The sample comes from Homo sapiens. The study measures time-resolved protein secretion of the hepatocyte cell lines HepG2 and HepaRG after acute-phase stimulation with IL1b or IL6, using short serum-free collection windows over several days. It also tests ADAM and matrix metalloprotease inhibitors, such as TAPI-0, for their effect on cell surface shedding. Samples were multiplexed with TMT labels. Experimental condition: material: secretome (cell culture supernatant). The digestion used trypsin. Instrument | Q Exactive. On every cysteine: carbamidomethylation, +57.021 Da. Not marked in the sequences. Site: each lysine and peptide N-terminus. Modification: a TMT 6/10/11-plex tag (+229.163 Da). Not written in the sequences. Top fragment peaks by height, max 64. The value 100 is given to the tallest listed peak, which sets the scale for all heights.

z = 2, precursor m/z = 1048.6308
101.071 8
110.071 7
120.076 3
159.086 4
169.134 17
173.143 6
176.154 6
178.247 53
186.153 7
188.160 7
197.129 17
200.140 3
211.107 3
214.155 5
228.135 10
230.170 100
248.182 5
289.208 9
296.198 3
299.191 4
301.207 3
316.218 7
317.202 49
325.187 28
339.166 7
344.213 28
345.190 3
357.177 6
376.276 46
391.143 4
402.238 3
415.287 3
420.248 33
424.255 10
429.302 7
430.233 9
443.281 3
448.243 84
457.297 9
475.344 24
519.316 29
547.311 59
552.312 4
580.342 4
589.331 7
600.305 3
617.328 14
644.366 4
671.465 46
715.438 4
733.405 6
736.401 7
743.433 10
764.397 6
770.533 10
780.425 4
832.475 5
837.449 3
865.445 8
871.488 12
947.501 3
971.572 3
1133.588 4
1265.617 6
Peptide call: SMVPVQVQLDVPVVK 99%
Modified residues: only the fixed ones | Theoretical neutral mass: 2095.2481 Da | Error: -0.5 ppm | Explained intensity: 70% | Cleavages seen: 10 of 14 | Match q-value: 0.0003 | Protein: Regulator of chromosome condensation (RCC1, P18754) | Organism: Homo sapiens | Neutral mass: 2095.247 Da | Order not shown by the fragments: V7-D10, P12-V13
Marked peaks: imm. Q at 101.071, internal-VP-CO at 169.134, internal-VP at 197.129, internal-VQ-CO at 200.140, internal-VQ at 228.135, tag ion at 230.170, a1 at 289.208, internal-VPV at 296.198, b1 at 317.202, internal-PVQ at 325.187, internal-QLD at 357.177, y1 at 376.276, a2 at 420.248, internal-VPVQ at 424.255, b2-H2O at 430.233, b2 at 448.243, y2 at 475.344, a3 at 519.316, b3 at 547.311, internal-PVQVQ at 552.312, b4 at 644.366, y4 at 671.465, a5 at 715.438, b5 at 743.433, y5 at 770.533, b6 at 871.488